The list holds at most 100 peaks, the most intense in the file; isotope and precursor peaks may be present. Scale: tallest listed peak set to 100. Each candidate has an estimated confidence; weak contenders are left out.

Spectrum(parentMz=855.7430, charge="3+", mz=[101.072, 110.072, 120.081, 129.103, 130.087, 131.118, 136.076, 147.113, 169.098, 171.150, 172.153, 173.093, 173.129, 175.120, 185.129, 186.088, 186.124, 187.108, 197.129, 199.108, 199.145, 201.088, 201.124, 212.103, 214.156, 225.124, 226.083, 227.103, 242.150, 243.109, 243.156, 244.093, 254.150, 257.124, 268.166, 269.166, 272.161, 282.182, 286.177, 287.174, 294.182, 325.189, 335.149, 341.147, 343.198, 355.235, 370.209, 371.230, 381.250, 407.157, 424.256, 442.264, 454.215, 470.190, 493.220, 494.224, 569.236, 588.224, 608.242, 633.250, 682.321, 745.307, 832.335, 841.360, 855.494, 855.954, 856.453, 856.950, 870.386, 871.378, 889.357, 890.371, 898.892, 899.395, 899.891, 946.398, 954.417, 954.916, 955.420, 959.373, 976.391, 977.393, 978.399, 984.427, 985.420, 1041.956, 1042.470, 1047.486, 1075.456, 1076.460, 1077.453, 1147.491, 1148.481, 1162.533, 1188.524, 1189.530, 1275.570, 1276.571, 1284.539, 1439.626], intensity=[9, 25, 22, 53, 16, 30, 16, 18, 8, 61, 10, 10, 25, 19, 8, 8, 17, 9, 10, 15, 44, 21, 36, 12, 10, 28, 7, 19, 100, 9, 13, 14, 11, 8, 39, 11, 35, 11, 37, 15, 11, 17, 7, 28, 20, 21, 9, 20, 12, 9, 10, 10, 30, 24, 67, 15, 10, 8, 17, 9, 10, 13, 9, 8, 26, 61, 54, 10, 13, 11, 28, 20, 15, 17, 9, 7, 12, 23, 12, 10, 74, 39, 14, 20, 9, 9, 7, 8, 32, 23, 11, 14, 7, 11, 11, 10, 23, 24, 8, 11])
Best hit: IQLQTGKPTAGADHYNGMLDC(+57.02)FK (secure)
Modified residues: carbamidomethylation on C21 | Bond coverage: 13 of 22 | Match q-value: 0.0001 | Protein match: Mitochondrial 2-oxodicarboxylate carrier 1 (NCU04837, Q7S6J8) | Protein positions: 38-60 | Species: Neurospora crassa | Neutral mass: 2564.207 Da
What each peak is:
  147.113 y1
  294.182 y2
  454.215 y3
  569.236 y4
  682.321 y5
  870.386 y7
  984.427 y8
  1147.491 y9
  1284.539 y10
  898.892 y16^2
  1041.956 y19^2
  1162.533 y21^2
  242.150 b2
  355.235 b3
  129.103 y1-H2O
  130.087 y1-NH3
  841.360 y15-H2O^2
  954.417 y17-NH3^2
  225.124 b2-NH3
  214.156 a2
  244.093 GAD internal
  287.174 TGK internal
  325.189 LQT-H2O internal
  343.198 LQT internal
  370.209 QLQ internal
  101.072 immonium Q
  110.072 immonium H
  120.081 immonium F
  136.076 immonium Y
  243.156 b2+i
  899.395 y16^2+i
  899.891 y16^2+2i
  954.916 y17-NH3^2+i
  955.420 y17-NH3^2+2i

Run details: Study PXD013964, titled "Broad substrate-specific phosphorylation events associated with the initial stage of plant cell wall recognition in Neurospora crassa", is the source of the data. Sample source (organism): Neurospora crassa. Sample conditions: strain: FGSC 2489; genotype: wild type; medium: Vogel's salts, pre-grown on 2% sucrose; treatment: D-xylose; dose: 2 mM; time: 2 minute. Proteins were digested with trypsin. What were the spectra measured on? Q Exactive.